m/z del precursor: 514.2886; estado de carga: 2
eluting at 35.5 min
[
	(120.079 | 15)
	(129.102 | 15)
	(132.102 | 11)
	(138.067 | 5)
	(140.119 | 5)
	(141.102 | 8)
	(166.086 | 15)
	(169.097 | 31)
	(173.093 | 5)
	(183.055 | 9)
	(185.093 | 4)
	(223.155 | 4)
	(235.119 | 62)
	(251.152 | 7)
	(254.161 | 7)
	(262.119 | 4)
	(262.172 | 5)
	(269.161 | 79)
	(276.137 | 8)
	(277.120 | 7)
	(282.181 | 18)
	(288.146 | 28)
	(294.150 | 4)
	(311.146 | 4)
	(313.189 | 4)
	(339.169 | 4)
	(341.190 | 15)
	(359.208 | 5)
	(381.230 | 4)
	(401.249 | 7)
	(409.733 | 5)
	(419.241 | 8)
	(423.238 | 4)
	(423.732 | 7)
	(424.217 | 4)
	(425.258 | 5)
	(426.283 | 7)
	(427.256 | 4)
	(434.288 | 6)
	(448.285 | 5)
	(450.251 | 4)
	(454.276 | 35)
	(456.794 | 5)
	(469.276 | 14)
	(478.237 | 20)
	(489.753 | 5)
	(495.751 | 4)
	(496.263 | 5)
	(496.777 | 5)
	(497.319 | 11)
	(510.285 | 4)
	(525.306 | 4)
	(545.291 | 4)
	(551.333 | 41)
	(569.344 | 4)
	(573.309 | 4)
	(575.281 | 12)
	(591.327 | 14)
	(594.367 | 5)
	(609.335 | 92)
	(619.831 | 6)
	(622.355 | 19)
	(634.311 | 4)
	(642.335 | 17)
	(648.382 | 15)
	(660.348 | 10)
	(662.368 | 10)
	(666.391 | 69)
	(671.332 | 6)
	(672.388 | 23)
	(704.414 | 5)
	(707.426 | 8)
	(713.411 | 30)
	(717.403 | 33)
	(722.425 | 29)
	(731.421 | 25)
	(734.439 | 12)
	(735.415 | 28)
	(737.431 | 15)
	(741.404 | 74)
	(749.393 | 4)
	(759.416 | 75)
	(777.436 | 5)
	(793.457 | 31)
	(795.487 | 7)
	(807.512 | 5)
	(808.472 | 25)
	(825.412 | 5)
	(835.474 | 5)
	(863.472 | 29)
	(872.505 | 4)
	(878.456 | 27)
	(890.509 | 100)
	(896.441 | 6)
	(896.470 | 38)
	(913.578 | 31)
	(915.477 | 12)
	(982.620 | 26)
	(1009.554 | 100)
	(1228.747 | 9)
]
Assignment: HPALPSGVHL (prob. 99%)
Mods: none
Chemical formula: C47H74N14O12
Calculated mass: 1026.5611 Da
Cleavages seen: 7 of 9
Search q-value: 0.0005
Taxon: Homo sapiens
Stretches of unproven order: P5-G7
Peak identities: y9 at 890.509; y6 at 609.335; y2 at 269.161; b8 at 759.416; b8-H2O at 741.404; b2 at 235.119; b9 at 896.470; y8 at 793.457; internal-PA at 169.097; y7 at 722.425; b3-H2O at 288.146; b9-H2O at 878.456; a8 at 731.421; internal-PAL at 282.181; b7-H2O at 642.335; y6-H2O at 591.327; y1 at 132.102; b7 at 660.348; internal-PA-CO at 141.102; b4 at 419.241; y2-H2O at 251.152; y7-H2O at 704.414; y9-H2O at 872.505
Probably co-isolated: SPRIPPSQF, charge 2, m/z 514.78; its peaks: y1 at 166.086; b2 at 185.093; b4 at 454.276; b5 at 551.333; y5 at 575.281; b6 at 648.382; b7 at 735.415; b8 at 863.472

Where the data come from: The sample comes from Homo sapiens. The sample: strain: C1R.B*07:02; material: B-lymphoblastoid cells; genotype: transfected with HLA-B*07:02; treatment: uninfected; extract: HLA class I peptides immunopurified with W6/32 antibody; fraction: pool 7. Keep in mind that nobody digested this sample with a protease before measuring it. Instrument: Q Exactive.